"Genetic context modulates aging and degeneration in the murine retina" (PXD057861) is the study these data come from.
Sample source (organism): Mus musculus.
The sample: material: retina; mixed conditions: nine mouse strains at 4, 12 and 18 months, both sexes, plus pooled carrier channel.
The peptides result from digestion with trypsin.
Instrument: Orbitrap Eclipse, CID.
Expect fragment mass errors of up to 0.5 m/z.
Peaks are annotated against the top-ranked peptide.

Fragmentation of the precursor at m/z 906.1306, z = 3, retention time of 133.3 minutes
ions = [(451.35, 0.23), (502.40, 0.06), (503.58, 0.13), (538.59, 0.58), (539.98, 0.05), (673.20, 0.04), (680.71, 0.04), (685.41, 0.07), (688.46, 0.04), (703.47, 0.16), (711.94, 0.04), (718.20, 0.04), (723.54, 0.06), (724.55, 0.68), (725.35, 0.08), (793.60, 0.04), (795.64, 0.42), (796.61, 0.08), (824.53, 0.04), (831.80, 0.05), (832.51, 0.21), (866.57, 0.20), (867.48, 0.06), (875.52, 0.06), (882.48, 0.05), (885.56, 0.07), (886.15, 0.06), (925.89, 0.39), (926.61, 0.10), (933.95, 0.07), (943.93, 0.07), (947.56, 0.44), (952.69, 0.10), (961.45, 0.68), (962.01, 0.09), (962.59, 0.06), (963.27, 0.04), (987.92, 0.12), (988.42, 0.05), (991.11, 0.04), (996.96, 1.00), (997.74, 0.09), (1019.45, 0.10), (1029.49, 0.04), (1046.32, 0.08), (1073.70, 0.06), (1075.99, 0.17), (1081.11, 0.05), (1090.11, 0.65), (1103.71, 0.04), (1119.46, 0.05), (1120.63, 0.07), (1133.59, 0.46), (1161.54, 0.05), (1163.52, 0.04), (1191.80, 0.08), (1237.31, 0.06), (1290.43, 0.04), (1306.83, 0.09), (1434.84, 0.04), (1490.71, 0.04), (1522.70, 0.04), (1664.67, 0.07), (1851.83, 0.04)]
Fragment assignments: 996.96: b15(2+) | 724.55: y3 | 961.45: b14(2+) | 1090.11: b16(2+) | 538.59: y2 | 1133.59: b17(2+) | 947.56: b6 | 795.64: y4 | 925.89: b13(2+) | 451.35: y1 | 832.51: b5 | 866.57: y5 | 703.47: b4 | 503.58: b2 | 987.92: b15-H2O(2+) | 952.69: b14-H2O(2+) | 1306.83: b9 | 1191.80: b8 | 725.35: y3 13C | 796.61: y4 13C | 885.56: y12(2+) | 867.48: y5 13C | 1081.11: b16-H2O(2+) | 718.20: b10(2+) | 1434.84: b10
Candidate: (+304.21)-VVSIEDPFDQDDWAAWSK(+304.21) (confident, 99%)
Molecular formula: C112[13C]14H184N24[15N]4O38
Calculated mass: 2715.3677 Da
Precursor error: +0.8 ppm
Explained intensity: 76%
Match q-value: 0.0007
Organism: Mus musculus
Specificity: one end was not made by the enzyme
Order not shown by the fragments: V1-V2, S3-I4, P7-F8, D11-W13